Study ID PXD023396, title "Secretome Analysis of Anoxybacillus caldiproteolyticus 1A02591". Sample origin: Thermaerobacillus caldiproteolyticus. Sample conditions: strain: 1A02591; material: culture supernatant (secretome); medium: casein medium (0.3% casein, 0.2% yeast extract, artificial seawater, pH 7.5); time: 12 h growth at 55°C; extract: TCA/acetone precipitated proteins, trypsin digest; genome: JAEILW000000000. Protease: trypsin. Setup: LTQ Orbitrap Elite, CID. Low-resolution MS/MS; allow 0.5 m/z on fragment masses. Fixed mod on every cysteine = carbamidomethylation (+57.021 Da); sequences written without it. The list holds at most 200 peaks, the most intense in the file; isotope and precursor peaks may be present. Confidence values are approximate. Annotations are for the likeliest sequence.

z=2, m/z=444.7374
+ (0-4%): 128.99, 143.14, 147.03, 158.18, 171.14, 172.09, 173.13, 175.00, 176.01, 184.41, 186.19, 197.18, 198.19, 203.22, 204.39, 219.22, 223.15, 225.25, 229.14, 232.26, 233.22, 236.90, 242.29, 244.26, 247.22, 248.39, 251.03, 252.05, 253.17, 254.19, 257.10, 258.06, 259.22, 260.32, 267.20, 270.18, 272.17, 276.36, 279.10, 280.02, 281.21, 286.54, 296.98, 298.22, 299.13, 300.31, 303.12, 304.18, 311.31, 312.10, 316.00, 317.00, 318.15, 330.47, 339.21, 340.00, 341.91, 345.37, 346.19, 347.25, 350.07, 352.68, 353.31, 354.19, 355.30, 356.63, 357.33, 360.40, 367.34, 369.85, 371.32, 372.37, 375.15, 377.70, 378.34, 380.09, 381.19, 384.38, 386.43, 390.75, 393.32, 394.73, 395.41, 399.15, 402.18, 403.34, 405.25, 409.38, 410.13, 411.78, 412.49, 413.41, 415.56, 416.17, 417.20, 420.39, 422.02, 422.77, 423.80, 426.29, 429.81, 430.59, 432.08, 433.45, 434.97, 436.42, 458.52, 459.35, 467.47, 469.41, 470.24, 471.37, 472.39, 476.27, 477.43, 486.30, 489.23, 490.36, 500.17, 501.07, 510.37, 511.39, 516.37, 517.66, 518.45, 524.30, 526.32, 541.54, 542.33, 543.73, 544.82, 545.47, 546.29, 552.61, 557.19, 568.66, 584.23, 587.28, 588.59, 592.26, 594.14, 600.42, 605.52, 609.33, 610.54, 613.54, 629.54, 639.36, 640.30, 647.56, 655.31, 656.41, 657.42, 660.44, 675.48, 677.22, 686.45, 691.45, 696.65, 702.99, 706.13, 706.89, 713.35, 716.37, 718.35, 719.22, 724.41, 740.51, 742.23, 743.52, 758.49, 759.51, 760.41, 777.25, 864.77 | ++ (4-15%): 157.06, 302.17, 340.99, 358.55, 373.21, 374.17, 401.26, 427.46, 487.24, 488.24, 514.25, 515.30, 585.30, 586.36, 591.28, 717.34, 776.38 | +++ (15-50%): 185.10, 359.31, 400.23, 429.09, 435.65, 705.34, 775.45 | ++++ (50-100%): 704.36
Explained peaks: 476.27: y4; 591.28: y5; 704.36: y6; 352.68: y6²⁺; 775.45: y7; 185.10: b2; 298.22: b3; 157.06: a2; 514.25: a5; 585.30: a6; 435.65: precursor-H2O²⁺; 477.43: y4 13C; 592.26: y5 13C; 705.34: y6 13C; 776.38: y7 13C
Leading candidate: IALDEAEK
Match probability: 99%
Alternatives: none in contention
Elemental formula: C38H65N9O15
Theoretical neutral mass: 887.4600 Da
Precursor error: +0.3 ppm
Bond coverage: 4 of 7
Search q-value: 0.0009